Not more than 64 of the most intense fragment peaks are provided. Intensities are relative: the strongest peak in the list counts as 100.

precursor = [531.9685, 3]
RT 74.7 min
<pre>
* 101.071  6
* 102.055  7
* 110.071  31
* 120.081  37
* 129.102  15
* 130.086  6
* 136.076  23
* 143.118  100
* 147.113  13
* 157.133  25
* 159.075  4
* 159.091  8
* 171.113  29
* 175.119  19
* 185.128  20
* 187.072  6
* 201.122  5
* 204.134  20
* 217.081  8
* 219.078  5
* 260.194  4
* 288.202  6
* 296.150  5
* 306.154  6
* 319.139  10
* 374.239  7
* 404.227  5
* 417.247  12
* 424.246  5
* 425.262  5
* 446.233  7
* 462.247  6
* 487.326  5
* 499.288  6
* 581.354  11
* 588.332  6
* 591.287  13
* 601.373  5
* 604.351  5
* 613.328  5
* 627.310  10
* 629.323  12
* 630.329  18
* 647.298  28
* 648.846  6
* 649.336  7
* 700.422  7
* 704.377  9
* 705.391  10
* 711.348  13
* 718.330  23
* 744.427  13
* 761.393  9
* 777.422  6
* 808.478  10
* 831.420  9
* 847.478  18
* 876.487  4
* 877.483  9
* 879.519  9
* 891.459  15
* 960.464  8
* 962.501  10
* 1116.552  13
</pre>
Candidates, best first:
1. LAIAM(+15.99)AQAGGLGVIHR | 99%
Modified residues: oxidation on M5 | Chemical formula: C69H120N22O19S | Theoretical neutral mass: 1592.8821 Da | Error: +1.0 ppm | Bonds covered: 8 of 15 | Observed mass: 1592.884 Da | Order not fixed by the main ion series: L1-A2, M5-Q7, G9-L11, G12-V13, I14-H15
Peaks accounted for:
- 101.071: imm. Q
- 110.071: imm. H
- 157.133: a_2
- 175.119: y_1
- 185.128: b_2
- 425.262: y_3
- 581.354: y_5
- 613.328: y_12(2+)
- 648.846: y_13(2+)
- 705.391: y_14(2+)
- 808.478: y_8
- 879.519: y_9
Probable second peptide in the scan: GLPAHGVELADDLER (3+), giving b_2 171.113, y_3 417.247, y_5 647.298, b_8 761.393, y_7 831.420, y_8 960.464, y_10 1116.552

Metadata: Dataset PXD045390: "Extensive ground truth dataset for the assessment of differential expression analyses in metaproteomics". Protease used: trypsin. Peptides were fragmented with HCD and the spectra were recorded on Orbitrap Exploris 480.